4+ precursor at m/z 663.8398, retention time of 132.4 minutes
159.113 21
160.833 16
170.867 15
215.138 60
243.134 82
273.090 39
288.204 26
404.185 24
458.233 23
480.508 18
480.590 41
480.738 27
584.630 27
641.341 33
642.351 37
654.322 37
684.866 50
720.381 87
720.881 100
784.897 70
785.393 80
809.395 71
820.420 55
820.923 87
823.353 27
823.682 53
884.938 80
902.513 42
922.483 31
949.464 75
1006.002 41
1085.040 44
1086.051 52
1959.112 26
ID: LELQSALEEAEASLEHEEGK(cm)ILR, probability 65%
Peak annotations: 720.88 y12++ 13C | 720.38 y12++ | 820.92 y14++ 13C | 243.13 b2 | 785.39 y13++ 13C | 884.94 y15++ | 949.46 y16++ | 784.90 y13++ | 215.14 a2 | 820.42 y14++ | 684.87 y11++ | 1085.04 y19++ | 480.59 y12+++ | 1006.00 y17++ | 642.35 b6 | 641.34 y10++ | 288.20 y2

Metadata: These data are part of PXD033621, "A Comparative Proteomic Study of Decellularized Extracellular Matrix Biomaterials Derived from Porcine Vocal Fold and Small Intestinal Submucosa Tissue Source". The sample originates from Sus scrofa. Proteolytic enzyme: trypsin. Note that the instrument was Orbitrap Fusion.